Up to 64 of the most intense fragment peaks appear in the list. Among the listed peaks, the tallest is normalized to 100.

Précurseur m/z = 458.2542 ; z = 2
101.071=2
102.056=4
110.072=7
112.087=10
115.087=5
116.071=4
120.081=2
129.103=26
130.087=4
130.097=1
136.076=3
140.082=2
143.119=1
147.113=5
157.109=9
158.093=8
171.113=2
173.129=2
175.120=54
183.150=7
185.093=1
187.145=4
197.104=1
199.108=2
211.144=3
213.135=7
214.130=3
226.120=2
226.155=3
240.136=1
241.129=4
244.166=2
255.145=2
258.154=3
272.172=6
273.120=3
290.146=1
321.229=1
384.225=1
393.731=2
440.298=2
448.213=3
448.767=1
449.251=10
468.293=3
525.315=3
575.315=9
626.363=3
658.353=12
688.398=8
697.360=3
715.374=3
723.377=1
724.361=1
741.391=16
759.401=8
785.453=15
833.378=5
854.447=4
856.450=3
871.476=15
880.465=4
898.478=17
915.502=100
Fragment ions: 175.12 -> y1, 290.15 -> y2, 448.21 -> y4, 658.35 -> y6, 759.40 -> y7, 258.15 -> b2, 468.29 -> b4, 525.32 -> b5, 626.36 -> b6, 741.39 -> b7, 157.11 -> y1-18, 158.09 -> y1-17, 273.12 -> y2-17, 241.13 -> b2-17, 723.38 -> b7-18, 724.36 -> b7-17, 440.30 -> a4, 449.25 -> parent-18^2, 915.50 -> parent, 112.09 -> imm(R-17)
Hits:
1. RTPIGTDR | 0.99
Molecular formula: C37H66N14O13
Monoisotopic mass: 914.4934 Da
Error: +0.5 ppm
Share of listed intensity explained: 55%
Bonds covered: 6 of 7
Source protein: Tyrosine-protein kinase BAZ1B (BAZ1B, Q9UIG0)
Location: 900-907
Organism: Homo sapiens
Residues whose order the peaks leave open: P3-I4

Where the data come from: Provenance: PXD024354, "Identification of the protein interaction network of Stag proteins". Organism: Homo sapiens. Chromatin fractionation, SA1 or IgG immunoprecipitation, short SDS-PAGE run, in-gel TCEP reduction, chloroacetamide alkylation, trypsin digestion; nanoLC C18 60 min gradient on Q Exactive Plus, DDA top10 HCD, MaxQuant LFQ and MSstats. Recorded for this sample: strain: HCT116 RAD21-mAID-mClover OsTIR1; material: chromatin-bound protein immunoprecipitate. Cleavage enzyme: trypsin. Processing: isotope clusters collapsed and converted to charge 1; other peaks left as measured.